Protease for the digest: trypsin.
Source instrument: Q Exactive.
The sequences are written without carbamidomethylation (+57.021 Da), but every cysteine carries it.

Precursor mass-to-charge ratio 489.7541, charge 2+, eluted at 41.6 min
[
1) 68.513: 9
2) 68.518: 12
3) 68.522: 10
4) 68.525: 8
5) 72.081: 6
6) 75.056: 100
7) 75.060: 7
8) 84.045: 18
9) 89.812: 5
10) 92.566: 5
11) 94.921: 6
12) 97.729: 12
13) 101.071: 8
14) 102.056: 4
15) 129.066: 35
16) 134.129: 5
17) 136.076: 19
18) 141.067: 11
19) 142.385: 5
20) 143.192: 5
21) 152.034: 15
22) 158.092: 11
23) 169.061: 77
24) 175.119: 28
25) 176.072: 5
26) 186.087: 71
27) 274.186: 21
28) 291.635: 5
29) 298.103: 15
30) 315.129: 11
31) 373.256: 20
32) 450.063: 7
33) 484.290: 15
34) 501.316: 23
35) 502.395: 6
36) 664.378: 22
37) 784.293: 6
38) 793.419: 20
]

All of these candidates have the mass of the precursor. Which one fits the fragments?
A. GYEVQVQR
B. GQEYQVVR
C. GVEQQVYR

B; GQEYQVVR.

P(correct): 0.99
Explained peaks: 72.08: imm(V), 84.05: imm(E-H2O), 101.07: imm(Q), 102.06: imm(E), 136.08: imm(Y), 158.09: a2, 169.06: b2-NH3, 175.12: y1, 186.09: b2, 274.19: y2, 298.10: b3-NH3, 315.13: b3, 373.26: y3, 484.29: y4-NH3, 501.32: y4, 664.38: y5, 793.42: y6